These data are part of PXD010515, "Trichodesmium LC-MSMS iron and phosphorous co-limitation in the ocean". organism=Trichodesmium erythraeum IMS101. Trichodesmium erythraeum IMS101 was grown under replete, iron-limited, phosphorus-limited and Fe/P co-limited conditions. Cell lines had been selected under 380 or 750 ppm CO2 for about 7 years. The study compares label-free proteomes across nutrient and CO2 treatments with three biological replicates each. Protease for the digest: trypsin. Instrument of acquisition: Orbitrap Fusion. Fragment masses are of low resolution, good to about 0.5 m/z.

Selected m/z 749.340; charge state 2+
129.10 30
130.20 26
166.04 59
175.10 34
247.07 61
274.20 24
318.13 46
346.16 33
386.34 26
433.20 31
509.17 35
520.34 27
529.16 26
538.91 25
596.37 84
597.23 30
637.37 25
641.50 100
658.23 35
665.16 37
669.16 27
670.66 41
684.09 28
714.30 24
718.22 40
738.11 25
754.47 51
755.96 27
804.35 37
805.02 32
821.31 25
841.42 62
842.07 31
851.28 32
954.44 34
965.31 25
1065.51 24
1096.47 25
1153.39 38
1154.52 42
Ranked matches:
- SSVEYQELEEER (prob. 0.90)
Matched intensity: 10%; Cleavages seen: 3 of 11; Observed mass: 1496.665 Da; Order not shown by the fragments: S1-V3, E4-Q6, E7-E9, E10-R12
Fragment assignments: 175.10 = y1 or b2, 274.20 = b3, 433.20 = y3, 804.35 = y6, 1065.51 = b9